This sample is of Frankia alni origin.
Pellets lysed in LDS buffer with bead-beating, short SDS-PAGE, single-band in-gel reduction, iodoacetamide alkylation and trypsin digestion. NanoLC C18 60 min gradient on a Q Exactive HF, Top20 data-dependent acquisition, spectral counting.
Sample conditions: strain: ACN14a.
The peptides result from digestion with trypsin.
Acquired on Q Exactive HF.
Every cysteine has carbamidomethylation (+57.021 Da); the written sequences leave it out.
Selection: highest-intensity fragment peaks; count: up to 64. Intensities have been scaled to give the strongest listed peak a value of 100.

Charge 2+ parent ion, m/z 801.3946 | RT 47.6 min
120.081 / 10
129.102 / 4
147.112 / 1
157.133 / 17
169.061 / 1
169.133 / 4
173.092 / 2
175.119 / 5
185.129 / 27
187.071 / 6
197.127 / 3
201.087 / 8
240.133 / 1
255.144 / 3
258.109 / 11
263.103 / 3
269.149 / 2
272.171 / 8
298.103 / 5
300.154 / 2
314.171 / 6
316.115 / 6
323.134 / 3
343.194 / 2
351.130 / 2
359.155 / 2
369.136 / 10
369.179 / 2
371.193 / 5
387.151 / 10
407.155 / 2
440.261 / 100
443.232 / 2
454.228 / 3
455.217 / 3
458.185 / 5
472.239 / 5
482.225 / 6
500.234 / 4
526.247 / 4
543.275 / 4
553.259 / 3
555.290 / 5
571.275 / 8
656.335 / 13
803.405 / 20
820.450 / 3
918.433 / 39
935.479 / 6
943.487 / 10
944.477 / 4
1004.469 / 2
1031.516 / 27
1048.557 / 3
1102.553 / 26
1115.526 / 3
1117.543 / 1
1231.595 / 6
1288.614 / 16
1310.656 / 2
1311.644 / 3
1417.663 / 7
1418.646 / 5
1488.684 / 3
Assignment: IAEGEALDFTDPAPR (99%)
Modified residues: none; Molecular formula: C70H108N18O25; Error: +0.8 ppm; Explained intensity: 82%; Cleavages seen: 13 of 14; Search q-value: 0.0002; Source protein: biotin carboxylase (accC, Q0RRE8); Position in protein: 314-328; Protein's organism: Frankia alni
Interpreted peaks:
120.081 immonium F
157.133 a(2)
169.061 int. EG-H2O
173.092 int. AE-CO
175.119 y(1)
185.129 b(2)
187.071 int. EG
201.087 int. AE
255.144 y(2)-NH3
258.109 int. AEG
263.103 int. DF
272.171 y(2)
298.103 int. EGE-H2O
300.154 int. ALD
314.171 b(3)
316.115 int. EGE
371.193 b(4)
387.151 int. AEGE
440.261 y(4)
472.239 a(5)
482.225 b(5)-H2O
500.234 b(5)
543.275 a(6)
553.259 b(6)-H2O
555.290 y(5)
571.275 b(6)
656.335 y(6)
803.405 y(7)
918.433 y(8)
1031.516 y(9)
1102.553 y(10)
1231.595 y(11)
1288.614 y(12)
1417.663 y(13)
1488.684 y(14)